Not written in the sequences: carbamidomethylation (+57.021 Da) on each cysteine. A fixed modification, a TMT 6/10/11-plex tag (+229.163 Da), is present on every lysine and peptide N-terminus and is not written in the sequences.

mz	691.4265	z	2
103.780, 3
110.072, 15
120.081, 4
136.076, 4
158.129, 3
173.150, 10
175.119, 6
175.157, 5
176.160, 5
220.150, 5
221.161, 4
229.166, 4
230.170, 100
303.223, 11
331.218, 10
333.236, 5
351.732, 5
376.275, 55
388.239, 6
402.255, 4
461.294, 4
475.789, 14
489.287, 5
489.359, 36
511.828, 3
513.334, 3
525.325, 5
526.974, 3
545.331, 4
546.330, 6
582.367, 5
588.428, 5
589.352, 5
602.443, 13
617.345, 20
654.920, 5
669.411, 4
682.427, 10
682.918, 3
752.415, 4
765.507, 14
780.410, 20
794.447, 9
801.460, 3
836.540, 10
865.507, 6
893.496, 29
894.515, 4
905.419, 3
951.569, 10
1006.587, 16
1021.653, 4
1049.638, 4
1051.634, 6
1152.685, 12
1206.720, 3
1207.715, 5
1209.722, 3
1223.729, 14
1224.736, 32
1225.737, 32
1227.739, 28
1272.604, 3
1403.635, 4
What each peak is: 376.275 y1 +K | 489.359 y2 +L | 602.443 y3 +L | 765.507 y4 +Y | 1051.634 y7 +GTQ | 331.218 b1 +T | 388.239 b2 +G | 489.287 b3 +T | 617.345 b4 +Q | 780.410 b5 +Y | 893.496 b6 +L | 303.223 a1 | 461.294 a3 | 589.352 a4 | 752.415 a5 | 682.427 prec-H2O 2+ | 682.918 prec-NH3 2+ | 136.076 immonium Y | 230.170 tag ion
Top hit: TGTQYLLK
Posterior probability: 0.99
Elemental formula: C58[13C]8H110N12[15N]2O17; Monoisotopic mass: 1380.8382 Da; Precursor mass error: +0.1 ppm; Explained intensity: 51%; Bonds covered: 7 of 7

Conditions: Sample species: Rattus norvegicus. Digestion was done with trypsin. Precursors were fragmented using HCD; instrument: Q Exactive.